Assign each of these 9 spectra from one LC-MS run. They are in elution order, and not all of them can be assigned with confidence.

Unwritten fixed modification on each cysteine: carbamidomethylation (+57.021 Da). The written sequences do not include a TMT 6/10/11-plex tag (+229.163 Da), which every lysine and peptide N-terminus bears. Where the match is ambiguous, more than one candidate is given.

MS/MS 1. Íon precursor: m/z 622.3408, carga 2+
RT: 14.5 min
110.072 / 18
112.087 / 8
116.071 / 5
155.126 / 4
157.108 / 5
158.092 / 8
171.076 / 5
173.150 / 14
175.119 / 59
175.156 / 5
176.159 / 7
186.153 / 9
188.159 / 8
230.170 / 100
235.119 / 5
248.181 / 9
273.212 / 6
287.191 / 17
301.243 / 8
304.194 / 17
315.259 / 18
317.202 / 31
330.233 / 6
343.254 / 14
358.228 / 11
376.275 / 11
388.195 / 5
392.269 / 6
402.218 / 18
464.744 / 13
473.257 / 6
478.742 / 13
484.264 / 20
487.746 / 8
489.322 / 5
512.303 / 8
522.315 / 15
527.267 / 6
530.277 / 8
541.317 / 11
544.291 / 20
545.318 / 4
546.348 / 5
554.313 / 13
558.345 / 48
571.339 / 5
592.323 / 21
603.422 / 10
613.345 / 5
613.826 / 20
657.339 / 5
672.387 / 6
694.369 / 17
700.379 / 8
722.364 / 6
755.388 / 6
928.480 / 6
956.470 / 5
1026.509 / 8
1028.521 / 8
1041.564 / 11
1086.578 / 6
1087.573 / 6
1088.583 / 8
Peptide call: QVNEPHIR plus a sodium ion in place of a proton (+21.982 Da), site not determined 90%
Interpreted peaks:
- 175.12: y_1
- 522.32: y_4
- 358.23: b_1
- 571.34: b_3
- 722.36: b_4
- 956.47: b_6
- 478.74: b_6^2+
- 157.11: y_1-H2O
- 158.09: y_1-NH3
- 554.31: b_3-NH3
- 330.23: a_1
- 694.37: a_4
- 928.48: a_6
- 613.83: parent-NH3^2+
- 110.07: imm(H)
- 112.09: imm(R-NH3)
- 230.17: cleaved tag

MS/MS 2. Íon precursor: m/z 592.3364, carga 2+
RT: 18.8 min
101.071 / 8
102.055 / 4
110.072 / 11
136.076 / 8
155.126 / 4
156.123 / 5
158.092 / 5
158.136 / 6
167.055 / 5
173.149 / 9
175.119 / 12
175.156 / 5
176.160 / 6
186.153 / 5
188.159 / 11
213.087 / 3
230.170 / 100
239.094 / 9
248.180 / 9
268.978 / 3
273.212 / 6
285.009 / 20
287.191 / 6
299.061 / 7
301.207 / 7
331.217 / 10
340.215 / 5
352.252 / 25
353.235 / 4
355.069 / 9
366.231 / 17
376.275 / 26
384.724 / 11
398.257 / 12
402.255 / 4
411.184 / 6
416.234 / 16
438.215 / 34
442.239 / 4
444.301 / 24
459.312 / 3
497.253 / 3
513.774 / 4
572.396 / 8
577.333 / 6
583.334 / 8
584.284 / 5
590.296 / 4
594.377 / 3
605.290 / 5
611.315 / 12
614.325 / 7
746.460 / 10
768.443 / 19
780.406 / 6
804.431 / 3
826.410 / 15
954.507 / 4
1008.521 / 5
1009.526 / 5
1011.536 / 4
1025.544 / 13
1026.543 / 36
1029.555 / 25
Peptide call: unassigned

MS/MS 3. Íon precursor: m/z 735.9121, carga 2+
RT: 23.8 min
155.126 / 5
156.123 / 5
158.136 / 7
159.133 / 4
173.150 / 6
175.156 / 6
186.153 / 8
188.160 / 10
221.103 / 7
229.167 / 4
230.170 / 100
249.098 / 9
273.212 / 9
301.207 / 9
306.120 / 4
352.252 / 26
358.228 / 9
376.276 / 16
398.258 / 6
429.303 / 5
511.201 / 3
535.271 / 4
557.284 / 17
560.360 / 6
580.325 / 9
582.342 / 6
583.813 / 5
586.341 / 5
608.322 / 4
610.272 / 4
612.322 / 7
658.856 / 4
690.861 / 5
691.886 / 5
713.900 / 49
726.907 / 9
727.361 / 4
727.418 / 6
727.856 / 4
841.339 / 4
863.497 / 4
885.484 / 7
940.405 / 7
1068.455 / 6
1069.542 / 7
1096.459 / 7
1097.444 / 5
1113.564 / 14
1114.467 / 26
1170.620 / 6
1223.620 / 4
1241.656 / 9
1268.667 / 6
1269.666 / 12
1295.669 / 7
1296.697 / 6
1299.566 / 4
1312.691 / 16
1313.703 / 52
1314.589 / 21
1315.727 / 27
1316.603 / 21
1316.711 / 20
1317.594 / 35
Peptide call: AGVETTTPSK + a sodium ion in place of a proton (+21.982 Da) (site open) 40%
Interpreted peaks:
- 376.28: y_1
- 560.36: y_3
- 863.50: y_6
- 1170.62: y_9
- 301.21: b_1
- 358.23: b_2
- 608.32: b_4
- 273.21: a_1
- 429.30: a_3
- 580.33: a_4
- 726.91: parent-H2O^2+
- 230.17: cleaved tag

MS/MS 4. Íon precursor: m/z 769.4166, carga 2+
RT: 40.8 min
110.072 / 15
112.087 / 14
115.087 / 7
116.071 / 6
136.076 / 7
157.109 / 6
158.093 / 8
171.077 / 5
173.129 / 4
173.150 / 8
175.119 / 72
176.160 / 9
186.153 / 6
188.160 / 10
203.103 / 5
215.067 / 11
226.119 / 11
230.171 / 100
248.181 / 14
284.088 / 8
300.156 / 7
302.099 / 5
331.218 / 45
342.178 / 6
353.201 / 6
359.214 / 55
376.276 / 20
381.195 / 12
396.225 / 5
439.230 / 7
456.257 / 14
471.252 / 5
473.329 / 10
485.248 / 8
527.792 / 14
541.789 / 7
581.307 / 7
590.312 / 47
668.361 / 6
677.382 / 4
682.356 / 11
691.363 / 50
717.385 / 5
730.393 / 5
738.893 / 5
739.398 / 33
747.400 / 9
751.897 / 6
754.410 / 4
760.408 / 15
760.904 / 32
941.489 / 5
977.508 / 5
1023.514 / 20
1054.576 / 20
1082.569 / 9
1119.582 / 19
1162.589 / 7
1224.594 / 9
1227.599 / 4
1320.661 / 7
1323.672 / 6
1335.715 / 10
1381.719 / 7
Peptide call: unknown

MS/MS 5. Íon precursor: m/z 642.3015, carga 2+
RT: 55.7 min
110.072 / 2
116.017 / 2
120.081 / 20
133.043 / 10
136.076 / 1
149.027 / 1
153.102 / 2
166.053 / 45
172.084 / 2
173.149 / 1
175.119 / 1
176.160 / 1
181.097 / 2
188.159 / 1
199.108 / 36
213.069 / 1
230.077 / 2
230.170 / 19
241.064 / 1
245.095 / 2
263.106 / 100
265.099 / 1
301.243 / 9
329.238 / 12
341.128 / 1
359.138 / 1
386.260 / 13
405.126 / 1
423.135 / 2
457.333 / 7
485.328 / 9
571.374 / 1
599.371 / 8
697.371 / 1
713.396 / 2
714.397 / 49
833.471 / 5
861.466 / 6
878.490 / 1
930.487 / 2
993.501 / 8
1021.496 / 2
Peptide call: VGVNDFCPM(ox) 98%
Modifications: oxidation on M9
Error: -0.3 ppm
Order not fixed by the main ion series: none
Interpreted peaks:
- 166.05: y_1
- 263.11: y_2
- 423.14: y_3
- 329.24: b_1
- 386.26: b_2
- 485.33: b_3
- 599.37: b_4
- 714.40: b_5
- 861.47: b_6
- 1021.50: b_7
- 199.11: y_2-CH4SO
- 245.10: y_2-H2O
- 359.14: y_3-CH4SO
- 405.13: y_3-H2O
- 697.37: b_5-NH3
- 301.24: a_1
- 457.33: a_3
- 571.37: a_4
- 833.47: a_6
- 993.50: a_7
- 230.08: internal ND
- 120.08: imm(F)
- 133.04: imm(C(cam))
- 230.17: cleaved tag

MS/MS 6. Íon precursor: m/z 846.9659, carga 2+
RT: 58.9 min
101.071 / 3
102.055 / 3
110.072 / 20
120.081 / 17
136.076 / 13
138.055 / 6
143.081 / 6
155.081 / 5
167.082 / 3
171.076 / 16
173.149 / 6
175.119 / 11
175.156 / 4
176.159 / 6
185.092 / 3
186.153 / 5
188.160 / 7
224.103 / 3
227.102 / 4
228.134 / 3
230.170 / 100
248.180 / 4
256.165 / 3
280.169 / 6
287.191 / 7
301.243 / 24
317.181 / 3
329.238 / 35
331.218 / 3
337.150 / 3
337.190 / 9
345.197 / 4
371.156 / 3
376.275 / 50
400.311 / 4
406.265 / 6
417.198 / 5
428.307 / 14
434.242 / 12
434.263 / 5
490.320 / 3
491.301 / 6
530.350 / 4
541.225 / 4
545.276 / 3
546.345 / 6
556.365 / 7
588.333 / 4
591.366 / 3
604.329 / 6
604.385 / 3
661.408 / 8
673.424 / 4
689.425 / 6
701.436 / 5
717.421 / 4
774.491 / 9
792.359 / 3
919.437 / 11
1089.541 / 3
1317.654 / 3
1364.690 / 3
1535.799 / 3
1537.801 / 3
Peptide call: unidentified

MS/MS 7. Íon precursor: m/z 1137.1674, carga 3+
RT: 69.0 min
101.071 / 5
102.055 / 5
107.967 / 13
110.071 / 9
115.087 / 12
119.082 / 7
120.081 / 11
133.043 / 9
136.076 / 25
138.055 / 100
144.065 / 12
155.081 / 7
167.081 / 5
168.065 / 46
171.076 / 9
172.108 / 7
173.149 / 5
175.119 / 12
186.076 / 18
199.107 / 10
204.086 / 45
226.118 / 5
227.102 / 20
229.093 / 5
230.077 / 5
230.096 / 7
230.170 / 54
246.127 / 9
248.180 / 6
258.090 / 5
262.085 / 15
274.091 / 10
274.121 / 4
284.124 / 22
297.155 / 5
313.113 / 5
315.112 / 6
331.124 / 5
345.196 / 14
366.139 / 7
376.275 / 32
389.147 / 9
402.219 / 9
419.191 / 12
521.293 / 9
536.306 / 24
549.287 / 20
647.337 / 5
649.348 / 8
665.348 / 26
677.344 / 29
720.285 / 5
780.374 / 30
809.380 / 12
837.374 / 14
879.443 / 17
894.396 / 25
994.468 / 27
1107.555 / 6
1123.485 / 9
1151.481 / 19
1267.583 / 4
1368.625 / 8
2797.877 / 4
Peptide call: DGFQCGPCPEGYTGN(deam)GITCIDVDECK at M+1 90%
Modifications: deamidation on N15
Order not fixed by the main ion series: P7-C8, P9-I17
Interpreted peaks:
- 376.28: y_1
- 536.31: y_2
- 665.35: y_3
- 780.37: y_4
- 879.44: y_5
- 994.47: y_6
- 1107.56: y_7
- 1267.58: y_8
- 1368.63: y_9
- 345.20: b_1
- 402.22: b_2
- 549.29: b_3
- 677.34: b_4
- 837.37: b_5
- 894.40: b_6
- 1151.48: b_8
- 647.34: y_3-H2O
- 521.29: a_3
- 649.35: a_4
- 809.38: a_5
- 1123.49: a_8
- 230.08: internal GN(deam)G
- 284.12: internal PEG
- 315.11: internal CGP
- 331.12: internal TGN(deam)G
- 389.15: internal CID
- 101.07: imm(Q)
- 102.06: imm(E)
- 120.08: imm(F)
- 133.04: imm(C(cam))
- 136.08: imm(Y)
- 230.17: cleaved tag

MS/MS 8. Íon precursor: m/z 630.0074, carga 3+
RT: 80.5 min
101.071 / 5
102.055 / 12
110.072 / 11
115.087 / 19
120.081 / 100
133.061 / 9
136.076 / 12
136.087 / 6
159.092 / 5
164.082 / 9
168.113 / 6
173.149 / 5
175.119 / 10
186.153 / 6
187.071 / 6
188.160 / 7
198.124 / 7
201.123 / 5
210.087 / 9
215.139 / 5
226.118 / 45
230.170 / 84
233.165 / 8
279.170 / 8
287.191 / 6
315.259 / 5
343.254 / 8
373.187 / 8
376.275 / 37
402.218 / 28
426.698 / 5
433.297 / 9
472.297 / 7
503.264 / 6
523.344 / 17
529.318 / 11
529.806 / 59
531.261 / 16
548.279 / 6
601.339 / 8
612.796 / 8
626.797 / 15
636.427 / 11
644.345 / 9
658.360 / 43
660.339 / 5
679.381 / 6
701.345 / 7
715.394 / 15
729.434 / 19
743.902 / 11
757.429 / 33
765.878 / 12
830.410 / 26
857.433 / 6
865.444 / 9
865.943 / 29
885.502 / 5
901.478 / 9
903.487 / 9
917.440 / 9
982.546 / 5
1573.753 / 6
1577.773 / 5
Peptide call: no peptide assigned

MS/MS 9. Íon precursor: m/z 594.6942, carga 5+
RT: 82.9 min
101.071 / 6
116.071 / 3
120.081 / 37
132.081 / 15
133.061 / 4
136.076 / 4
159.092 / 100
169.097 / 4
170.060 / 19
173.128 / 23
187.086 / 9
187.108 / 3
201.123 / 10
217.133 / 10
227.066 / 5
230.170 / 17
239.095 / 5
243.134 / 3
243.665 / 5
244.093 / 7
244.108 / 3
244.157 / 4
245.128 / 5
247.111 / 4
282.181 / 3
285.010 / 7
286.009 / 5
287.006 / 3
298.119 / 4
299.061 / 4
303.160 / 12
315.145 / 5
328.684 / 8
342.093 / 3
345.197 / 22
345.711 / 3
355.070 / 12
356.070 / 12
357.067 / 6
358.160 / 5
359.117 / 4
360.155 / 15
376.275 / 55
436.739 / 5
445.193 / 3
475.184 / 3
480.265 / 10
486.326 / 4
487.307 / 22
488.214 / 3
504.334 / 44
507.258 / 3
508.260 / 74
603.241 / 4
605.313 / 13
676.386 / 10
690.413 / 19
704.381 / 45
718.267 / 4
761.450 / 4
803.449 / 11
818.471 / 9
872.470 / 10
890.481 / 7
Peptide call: DYPVVSIEDPFDQDDWGAWQK at M+1 99%
Modifications: only the fixed ones
Order not fixed by the main ion series: I7-W16
Interpreted peaks:
- 376.28: y_1
- 504.33: y_2
- 690.41: y_3
- 345.71: y_3^2+
- 761.45: y_4
- 818.47: y_5
- 345.20: b_1
- 508.26: b_2
- 605.31: b_3
- 704.38: b_4
- 803.45: b_5
- 890.48: b_6
- 486.33: y_2-H2O
- 487.31: y_2-NH3
- 244.16: y_2-NH3^2+
- 872.47: b_6-H2O
- 480.27: a_2
- 676.39: a_4
- 169.10: internal VS-H2O
- 173.13: internal SI-CO
- 187.11: internal VS
- 201.12: internal SI
- 217.13: internal PF-CO
- 243.13: internal IE
- 244.09: internal DQ
- 244.11: internal WG
- 245.13: internal PF
- 315.15: internal WQ
- 358.16: internal IED
- 359.12: internal DQD
- 360.16: internal DPF
- 445.19: internal SIED
- 475.18: internal DPFD
- 488.21: internal PFDQ
- 603.24: internal PFDQD
- 718.27: internal PFDQDD
- 101.07: imm(Q)
- 120.08: imm(F)
- 136.08: imm(Y)
- 159.09: imm(W)
- 230.17: cleaved tag

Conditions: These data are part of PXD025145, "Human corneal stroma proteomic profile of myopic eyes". The sample originates from Homo sapiens. Cross-sectional case-control study comparing the corneal stroma proteome of eyes with low versus high myopia, using lenticules removed during small incision lenticule extraction surgery. Nine eyes per group were pooled into three mixtures per group, labelled with TMT and analysed together in one multiplex split into fractions; key proteins were validated by PRM. The sample: run type: fraction series; material: corneal stroma tissue (surgical lenticule); clinical group: myopia; tmt channels: low myopia (3 pools) and high myopia (3 pools); fraction: fraction 5. Peptides were generated by digestion with trypsin. Spectra were recorded on Q Exactive using HCD fragmentation.